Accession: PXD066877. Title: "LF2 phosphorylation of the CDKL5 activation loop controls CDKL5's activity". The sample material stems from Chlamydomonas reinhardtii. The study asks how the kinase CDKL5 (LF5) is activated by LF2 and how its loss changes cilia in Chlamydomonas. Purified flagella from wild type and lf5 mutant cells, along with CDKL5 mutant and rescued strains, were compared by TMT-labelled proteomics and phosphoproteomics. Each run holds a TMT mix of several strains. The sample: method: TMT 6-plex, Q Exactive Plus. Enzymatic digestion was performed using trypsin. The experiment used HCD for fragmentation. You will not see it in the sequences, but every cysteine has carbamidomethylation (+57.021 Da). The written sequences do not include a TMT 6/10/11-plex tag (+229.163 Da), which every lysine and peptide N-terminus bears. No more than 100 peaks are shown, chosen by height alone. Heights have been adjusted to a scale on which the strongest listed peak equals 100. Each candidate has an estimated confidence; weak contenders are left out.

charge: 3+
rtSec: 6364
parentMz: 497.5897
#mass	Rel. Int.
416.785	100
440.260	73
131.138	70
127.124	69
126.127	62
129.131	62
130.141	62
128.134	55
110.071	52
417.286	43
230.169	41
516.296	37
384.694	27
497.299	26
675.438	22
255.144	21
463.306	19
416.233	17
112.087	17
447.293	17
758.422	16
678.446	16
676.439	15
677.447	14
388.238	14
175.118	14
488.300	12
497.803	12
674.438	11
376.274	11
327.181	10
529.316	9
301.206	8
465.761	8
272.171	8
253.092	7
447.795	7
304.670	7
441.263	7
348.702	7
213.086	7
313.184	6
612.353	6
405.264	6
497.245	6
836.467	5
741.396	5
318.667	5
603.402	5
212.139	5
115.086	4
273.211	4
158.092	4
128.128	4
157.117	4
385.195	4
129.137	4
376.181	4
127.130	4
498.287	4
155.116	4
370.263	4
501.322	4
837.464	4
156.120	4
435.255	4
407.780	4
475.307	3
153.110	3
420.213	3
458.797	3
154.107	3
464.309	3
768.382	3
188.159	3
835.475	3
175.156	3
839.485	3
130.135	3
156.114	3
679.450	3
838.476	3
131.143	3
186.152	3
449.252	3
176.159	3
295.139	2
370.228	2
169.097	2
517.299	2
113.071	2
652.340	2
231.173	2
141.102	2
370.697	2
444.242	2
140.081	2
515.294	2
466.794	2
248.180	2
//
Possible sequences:
* ASQHDAPDPAPR, confident, 99%
Mods: only the fixed ones
Formula: C60[13C]4H100N19[15N]O21
Theoretical neutral mass: 1489.7476 Da
Intensity explained: 59%
Cleavages seen: 9 of 11
From protein: Uncharacterized protein (CHLRE_01g009850v5, A0A2K3E5B7)
Residues: 83-94
Measured neutral mass: 1489.747 Da
Order taken from the database: P7-D8, P9-A10
Marked peaks: 175.118 y1 +R; 272.171 y2 +P; 440.260 y4 +PA; 652.340 y6 +PD; 301.206 b1 +A; 388.238 b2 +S; 516.296 b3 +Q; 327.181 b4++ +H; 768.382 b5 +D; 384.694 b5++; 420.213 b6++ +A; 158.092 y1-NH3; 255.144 y2-NH3; 370.228 b2-H2O; 318.667 b4-NH3++; 376.181 b5-NH3++; 273.211 a1; 488.300 a3; 110.071 immonium H; 112.087 immonium R-NH3; 230.169 tag ion; 126.127 reporter; 127.124 reporter; 127.130 reporter; 128.128 reporter; 128.134 reporter; 129.131 reporter; 129.137 reporter; 130.135 reporter; 130.141 reporter; 131.138 reporter; 131.143 reporter; 231.173 tag ion iso1; 385.195 b5++ iso1; 441.263 y4 iso1; 517.299 b3 iso1